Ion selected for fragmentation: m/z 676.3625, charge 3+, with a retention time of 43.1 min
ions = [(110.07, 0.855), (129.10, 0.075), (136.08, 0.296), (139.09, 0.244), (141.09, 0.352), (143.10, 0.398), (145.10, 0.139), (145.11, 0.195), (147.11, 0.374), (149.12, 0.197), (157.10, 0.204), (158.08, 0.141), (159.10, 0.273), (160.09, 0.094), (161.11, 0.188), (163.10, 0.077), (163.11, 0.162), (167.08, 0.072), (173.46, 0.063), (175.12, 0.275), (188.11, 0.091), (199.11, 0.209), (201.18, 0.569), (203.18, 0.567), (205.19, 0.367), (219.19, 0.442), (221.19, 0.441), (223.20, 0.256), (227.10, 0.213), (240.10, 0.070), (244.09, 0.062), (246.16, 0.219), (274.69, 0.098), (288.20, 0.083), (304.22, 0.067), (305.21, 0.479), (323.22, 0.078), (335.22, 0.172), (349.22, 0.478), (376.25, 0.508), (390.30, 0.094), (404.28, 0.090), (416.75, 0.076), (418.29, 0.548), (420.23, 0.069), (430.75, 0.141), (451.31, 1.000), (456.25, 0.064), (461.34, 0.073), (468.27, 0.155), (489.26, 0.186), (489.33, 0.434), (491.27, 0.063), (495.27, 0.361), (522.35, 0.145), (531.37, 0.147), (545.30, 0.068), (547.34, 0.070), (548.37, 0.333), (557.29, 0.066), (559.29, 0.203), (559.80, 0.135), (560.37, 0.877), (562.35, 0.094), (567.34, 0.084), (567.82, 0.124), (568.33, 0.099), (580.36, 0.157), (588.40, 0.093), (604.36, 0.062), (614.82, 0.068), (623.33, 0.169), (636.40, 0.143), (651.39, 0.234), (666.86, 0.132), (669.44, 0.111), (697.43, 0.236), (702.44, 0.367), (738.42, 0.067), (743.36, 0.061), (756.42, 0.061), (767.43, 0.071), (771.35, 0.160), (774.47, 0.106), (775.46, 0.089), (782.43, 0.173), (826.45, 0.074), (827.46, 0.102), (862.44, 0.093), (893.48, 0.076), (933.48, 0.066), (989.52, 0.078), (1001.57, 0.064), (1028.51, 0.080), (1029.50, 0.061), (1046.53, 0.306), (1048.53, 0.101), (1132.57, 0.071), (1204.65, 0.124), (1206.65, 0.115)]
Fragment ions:
110.07 imm. H
136.08 imm. Y
349.22 b4++
376.25 b1
430.75 b5++
451.31 y1
461.34 a2
489.33 b2
495.27 b6++
559.29 b7++
560.37 b3
562.35 y2-H2O
580.36 y2
614.82 b8-NH3++
623.33 b8++
651.39 y3
697.43 b4
782.43 y4
893.48 y5-NH3
989.52 b6
Matches:
- [iTRAQ8plex]-AIAHYEQQMAEK[iTRAQ8plex] [99%]
Modifications: an iTRAQ 8-plex tag on the N-terminus and an iTRAQ 8-plex tag on K12
Monoisotopic mass: 2026.0767 Da
Precursor mass error: -5.4 ppm
Matched intensity: 33%
Bonds covered: 11 of 11
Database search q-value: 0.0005
Protein match: Guanylate binding protein 1 (GBP1, W5TZE9)
Residues: 328-339
Measured neutral mass: 2026.066 Da
Residues whose order the peaks leave open: none

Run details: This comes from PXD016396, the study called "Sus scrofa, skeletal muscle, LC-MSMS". The origin of the sample is Sus scrofa domesticus. Weaned piglets were fed a control diet (1.31% lysine), a lysine-deficient diet (0.83%), or a lysine-deficient diet followed by rescue with the control level, to test whether satellite cells and the mTORC1 pathway mediate lysine-driven muscle growth. Longissimus dorsi muscle from day 28 was analysed by 8-plex iTRAQ proteomics, with the three diet groups multiplexed in each run. Conditions of this sample: run type: fraction series; strain: Duroc x Landrace x Large White crossbred; material: longissimus dorsi skeletal muscle; multiplexed diets: control (1.31% lysine), lysine deficiency (0.83% lysine), lysine rescue, pooled reference; fraction: 10. The digest was prepared with trypsin. Which instrument and fragmentation? Orbitrap Fusion and HCD.